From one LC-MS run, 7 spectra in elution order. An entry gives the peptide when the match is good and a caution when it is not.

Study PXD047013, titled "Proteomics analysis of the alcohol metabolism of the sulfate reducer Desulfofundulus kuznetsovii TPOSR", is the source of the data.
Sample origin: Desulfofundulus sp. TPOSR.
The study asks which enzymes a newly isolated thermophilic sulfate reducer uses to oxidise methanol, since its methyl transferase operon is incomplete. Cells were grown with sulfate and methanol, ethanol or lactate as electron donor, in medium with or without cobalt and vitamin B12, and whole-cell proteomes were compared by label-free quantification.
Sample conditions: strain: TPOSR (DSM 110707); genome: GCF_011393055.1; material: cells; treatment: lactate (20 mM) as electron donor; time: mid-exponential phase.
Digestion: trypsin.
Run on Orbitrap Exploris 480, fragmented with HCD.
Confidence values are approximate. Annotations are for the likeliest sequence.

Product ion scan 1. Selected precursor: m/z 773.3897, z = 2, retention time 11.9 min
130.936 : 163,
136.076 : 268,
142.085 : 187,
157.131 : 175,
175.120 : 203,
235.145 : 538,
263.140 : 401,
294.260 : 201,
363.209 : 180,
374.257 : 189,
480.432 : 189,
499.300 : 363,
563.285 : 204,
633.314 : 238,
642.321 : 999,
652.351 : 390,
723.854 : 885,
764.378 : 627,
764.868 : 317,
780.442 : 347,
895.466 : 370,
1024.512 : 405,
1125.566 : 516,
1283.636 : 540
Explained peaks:
175.120 y1
499.300 y5
652.351 y6
780.442 y7
895.466 y8
1024.512 y9
1125.566 y10
563.285 y10^2
1283.636 y12
642.321 y12^2
723.854 y13^2
263.140 b2
633.314 y12-H2O^2
235.145 a2
764.378 prec-H2O^2
764.868 prec-NH3^2
136.076 imm(Y)
Top hit: VYGTTEDKH[Oxidation]PGVAR
Certainty: 70%
Next best: nothing close

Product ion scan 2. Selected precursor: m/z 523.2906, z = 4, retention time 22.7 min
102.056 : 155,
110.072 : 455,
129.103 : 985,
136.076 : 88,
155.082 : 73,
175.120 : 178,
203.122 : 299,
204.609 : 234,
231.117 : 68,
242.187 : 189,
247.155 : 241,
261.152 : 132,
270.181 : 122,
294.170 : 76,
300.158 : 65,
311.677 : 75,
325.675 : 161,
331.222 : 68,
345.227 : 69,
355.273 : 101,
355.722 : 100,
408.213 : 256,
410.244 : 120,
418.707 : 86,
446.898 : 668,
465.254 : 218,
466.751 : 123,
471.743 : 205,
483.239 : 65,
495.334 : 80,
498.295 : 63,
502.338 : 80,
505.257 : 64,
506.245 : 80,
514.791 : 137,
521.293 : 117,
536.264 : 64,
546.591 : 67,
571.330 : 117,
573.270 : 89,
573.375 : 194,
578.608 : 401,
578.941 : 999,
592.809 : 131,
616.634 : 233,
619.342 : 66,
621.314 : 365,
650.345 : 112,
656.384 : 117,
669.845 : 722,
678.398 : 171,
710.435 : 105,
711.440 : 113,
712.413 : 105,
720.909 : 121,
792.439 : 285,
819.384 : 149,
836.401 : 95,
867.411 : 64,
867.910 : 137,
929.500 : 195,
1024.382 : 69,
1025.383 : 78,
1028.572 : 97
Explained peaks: none made
Top hit: unidentified

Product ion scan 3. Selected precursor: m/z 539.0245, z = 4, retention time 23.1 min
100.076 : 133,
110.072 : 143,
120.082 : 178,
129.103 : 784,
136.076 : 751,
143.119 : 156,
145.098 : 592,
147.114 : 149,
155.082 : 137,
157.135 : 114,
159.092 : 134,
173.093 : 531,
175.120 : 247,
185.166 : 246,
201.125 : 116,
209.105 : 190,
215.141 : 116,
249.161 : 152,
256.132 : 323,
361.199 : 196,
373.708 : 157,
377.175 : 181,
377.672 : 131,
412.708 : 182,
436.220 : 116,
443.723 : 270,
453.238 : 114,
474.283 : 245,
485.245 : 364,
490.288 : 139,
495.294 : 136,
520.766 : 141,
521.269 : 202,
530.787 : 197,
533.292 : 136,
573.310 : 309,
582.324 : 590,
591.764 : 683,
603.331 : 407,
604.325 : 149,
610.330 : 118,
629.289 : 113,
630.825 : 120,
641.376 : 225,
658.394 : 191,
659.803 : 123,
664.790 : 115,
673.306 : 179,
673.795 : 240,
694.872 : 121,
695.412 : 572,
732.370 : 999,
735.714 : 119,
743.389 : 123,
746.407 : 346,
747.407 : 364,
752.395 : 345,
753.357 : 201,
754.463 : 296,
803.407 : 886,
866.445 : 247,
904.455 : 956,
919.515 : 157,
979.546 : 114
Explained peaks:
147.114 y1
495.294 y4
582.324 y5
695.412 y6
521.269 y18^4
209.105 b2
377.175 b7^2
591.764 b11^2
673.306 b12^2
129.103 y1-H2O
664.790 b12-NH3^2
436.220 int SGKY
110.072 imm(H)
120.082 imm(F)
136.076 imm(Y)
Top hit: AHKFGD[Dehydrated]DVNTDYIISGKYK
Certainty: 15%
Next best: AHKFGDD[Dehydrated]VNTDYIISGKYK [15%]; AHKFGDDVNT[Dehydrated]DYIISGKYK [5%]
These differ only in where the modification sits.

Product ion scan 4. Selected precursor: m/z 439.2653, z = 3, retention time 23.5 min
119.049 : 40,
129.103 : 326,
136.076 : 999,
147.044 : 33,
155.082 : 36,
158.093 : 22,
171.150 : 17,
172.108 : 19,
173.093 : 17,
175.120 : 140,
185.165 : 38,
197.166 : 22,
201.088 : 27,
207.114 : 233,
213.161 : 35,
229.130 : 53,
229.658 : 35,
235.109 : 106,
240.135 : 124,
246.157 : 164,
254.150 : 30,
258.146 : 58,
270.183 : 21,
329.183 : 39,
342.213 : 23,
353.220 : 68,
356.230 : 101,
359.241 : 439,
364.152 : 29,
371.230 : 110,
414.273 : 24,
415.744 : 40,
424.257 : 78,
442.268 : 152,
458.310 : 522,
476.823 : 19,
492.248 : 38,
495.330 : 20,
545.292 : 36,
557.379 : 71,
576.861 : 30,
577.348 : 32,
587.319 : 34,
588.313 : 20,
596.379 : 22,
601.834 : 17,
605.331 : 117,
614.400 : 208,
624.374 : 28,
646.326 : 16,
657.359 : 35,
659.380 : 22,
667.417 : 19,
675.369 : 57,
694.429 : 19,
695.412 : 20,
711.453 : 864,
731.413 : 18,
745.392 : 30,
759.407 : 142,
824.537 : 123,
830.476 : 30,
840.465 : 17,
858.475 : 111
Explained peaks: none made
Top hit: no peptide assigned

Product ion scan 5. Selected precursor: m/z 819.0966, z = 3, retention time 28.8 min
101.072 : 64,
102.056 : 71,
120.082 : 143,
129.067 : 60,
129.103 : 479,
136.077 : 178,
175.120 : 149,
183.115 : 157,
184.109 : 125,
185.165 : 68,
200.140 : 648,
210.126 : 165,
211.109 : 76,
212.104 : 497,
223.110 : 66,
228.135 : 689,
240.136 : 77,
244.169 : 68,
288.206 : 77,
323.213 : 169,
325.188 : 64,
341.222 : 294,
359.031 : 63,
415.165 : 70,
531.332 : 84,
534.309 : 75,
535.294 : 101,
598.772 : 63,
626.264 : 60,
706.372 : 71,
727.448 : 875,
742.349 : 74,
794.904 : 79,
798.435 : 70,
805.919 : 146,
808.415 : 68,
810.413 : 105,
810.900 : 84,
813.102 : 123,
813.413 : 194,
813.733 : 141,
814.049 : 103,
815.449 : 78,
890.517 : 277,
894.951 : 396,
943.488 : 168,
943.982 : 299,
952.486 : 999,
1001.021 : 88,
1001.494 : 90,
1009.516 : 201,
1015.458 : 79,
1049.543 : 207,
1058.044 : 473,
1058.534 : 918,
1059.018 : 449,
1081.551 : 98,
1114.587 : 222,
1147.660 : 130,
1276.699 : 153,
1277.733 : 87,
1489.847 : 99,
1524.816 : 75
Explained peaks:
175.120 y1
531.332 y5
727.448 y7
890.517 y8
1147.660 y10
1276.699 y11
952.486 y16^2
1009.516 y17^2
1058.044 y18^2
1114.587 y19^2
228.135 b2
341.222 b3
894.951 y15-H2O^2
943.488 y16-H2O^2
943.982 y16-NH3^2
1049.543 y18-NH3^2
210.126 b2-H2O
211.109 b2-NH3
323.213 b3-H2O
534.309 b5-H2O
535.294 b5-NH3
101.072 a1
200.140 a2
813.102 prec-H2O^3
813.413 prec-NH3^3
184.109 int PN-CO
212.104 int PN
325.188 int LPN
415.165 int PW[Oxidation]D
626.264 int PNPW[Oxidation]D
102.056 imm(E)
136.077 imm(Y)
Top hit: QVLPNPW[Oxidation]DNVEEKYPVGSIVR
Certainty: 65%
Next best: QVLPNP[Oxidation]WDNVEEKYPVGSIVR [5%]
These differ only in where the modification sits.

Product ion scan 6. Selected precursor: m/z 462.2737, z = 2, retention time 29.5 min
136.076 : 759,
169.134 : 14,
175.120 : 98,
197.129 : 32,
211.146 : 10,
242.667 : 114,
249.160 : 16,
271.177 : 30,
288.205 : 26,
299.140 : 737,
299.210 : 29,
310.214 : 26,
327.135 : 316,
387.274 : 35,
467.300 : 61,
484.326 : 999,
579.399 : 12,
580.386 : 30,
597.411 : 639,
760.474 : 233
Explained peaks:
175.120 y1
288.205 y2
387.274 y3
484.326 y4
242.667 y4^2
597.411 y5
299.210 y5^2
760.474 y6
327.135 b2
271.177 y2-NH3
467.300 y4-NH3
580.386 y5-NH3
299.140 a2
169.134 int PV-CO
197.129 int PV
211.146 int LP
310.214 int LPV
136.076 imm(Y)
Top hit: YYLPVIR
Certainty: 99%
Next best: nothing close

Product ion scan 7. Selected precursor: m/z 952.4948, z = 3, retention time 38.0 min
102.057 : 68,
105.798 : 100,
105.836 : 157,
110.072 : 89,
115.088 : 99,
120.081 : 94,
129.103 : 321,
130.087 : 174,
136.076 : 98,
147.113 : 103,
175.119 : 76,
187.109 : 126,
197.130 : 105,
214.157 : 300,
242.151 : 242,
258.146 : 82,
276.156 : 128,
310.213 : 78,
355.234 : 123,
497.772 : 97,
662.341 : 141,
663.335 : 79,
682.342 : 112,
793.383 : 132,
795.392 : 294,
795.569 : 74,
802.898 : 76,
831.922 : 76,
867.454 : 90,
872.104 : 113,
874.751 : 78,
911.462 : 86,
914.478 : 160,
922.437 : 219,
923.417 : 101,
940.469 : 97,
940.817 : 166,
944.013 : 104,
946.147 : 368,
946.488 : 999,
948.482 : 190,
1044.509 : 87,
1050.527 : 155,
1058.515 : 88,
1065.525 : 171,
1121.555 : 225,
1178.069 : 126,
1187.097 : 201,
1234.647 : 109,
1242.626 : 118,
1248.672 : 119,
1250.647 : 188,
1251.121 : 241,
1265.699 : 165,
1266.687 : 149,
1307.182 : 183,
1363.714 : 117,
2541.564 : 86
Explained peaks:
147.113 y1
276.156 y2
662.341 y6
793.383 y7
922.437 y8
1050.527 y9
1121.555 y10
1234.647 y11
682.342 y12^2
795.392 y14^2
1065.525 y19^2
1250.647 y22^2
1307.182 y23^2
1363.714 y24^2
242.151 b2
355.234 b3
1265.699 b11
867.454 b15^2
129.103 y1-H2O
130.087 y1-NH3
258.146 y2-H2O
1178.069 y21-NH3^2
1248.672 b11-NH3
214.157 a2
946.147 prec-H2O^3
946.488 prec-NH3^3
102.057 imm(E)
Top hit: QLLQELGREPTPEEIAKEMGISEEK as its M+1 isotope
Certainty: 99%
Next best: nothing close